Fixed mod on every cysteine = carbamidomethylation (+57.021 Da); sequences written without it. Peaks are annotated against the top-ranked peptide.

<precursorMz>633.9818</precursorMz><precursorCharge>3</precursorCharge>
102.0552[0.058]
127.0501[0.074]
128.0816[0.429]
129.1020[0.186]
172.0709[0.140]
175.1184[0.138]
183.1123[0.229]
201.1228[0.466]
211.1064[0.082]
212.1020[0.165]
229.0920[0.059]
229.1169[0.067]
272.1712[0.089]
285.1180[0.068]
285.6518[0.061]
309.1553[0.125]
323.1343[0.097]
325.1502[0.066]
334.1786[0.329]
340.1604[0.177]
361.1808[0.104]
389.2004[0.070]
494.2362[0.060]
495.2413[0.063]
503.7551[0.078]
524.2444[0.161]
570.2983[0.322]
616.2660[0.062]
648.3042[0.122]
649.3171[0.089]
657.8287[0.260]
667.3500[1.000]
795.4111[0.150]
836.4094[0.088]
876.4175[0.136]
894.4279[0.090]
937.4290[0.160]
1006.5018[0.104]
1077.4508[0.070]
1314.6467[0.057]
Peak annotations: y6 = 667.3500, a2 = 201.1228, y6++ = 334.1786, y5 = 570.2983, y12++ = 657.8287, int(PNQ) = 340.1604, int(PN) = 212.1020, y7 = 795.4111, y1 = 175.1184, b8-H2O = 876.4175, int(PPN) = 309.1553, int(PPNPNQ) = 648.3042, y9 = 1006.5018, b8 = 894.4279, y12-NH3++ = 649.3171, y2 = 272.1712, y15++ = 836.4094, b2-H2O = 211.1064, y9++ = 503.7551, y7-H2O++ = 389.2004, b2 = 229.1169, b3-H2O = 325.1502, y9-NH3++ = 495.2413, y5++ = 285.6518, a1 = 102.0552, y12 = 1314.6467
Peptide candidates:
1. EVNDKPPNPNQPPSNPR	0.99
Formula: C80H126N26O28
Theoretical neutral mass: 1898.9235 Da
Mass error: +0.0 ppm
Explained intensity: 70%
Bond coverage: 8 of 16
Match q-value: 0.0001
Protein's organism: Marchantia polymorpha

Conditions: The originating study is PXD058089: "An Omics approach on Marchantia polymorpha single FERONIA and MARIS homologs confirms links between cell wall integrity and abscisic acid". Organism(s): Marchantia polymorpha. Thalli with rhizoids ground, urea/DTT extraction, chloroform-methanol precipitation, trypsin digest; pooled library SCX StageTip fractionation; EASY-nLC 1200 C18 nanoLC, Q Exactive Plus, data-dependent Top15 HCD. Recorded for this sample: run type: fraction series; material: thallus with rhizoids; pooled conditions: Tak-1, Tak-2, Mpfer-1, Mpmri-1; extract: strong cation exchange fractionation; fraction: SCX fraction 5. Peptides were generated by digestion with trypsin. Acquisition details: instrument Q Exactive Plus, fragmentation HCD.